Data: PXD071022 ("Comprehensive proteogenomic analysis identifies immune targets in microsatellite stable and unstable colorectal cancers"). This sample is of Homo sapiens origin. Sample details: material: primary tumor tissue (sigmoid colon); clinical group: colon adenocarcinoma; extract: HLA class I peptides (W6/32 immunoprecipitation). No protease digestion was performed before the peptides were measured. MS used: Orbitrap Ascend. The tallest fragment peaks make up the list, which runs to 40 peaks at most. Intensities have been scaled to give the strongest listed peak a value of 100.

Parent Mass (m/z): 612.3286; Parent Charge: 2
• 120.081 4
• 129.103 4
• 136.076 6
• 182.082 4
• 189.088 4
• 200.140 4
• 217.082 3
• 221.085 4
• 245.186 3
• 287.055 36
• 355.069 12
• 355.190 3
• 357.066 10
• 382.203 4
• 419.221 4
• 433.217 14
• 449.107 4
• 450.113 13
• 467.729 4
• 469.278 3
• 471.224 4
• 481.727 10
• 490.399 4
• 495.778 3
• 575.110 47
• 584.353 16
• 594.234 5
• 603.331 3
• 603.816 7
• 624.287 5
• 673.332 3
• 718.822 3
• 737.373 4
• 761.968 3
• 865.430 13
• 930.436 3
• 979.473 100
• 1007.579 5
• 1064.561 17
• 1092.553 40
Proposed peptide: SEHRNLQNLL (prob. 99%)
Explained intensity: 54%
Bond coverage: 6 of 9
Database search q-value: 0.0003
Peak labels: 979.473 is b8, 1092.553 is b9, 1064.561 is a9, 433.217 is b7²⁺, 865.430 is b7, 481.727 is b8-NH3²⁺, 603.816 is precursor-NH3²⁺, 624.287 is b5, 1007.579 is y8, 737.373 is b6, 189.088 is a2, 217.082 is b2, 495.778 is y8-NH3²⁺, 245.186 is y2, 469.278 is y4-H2O, 603.331 is precursor-H2O²⁺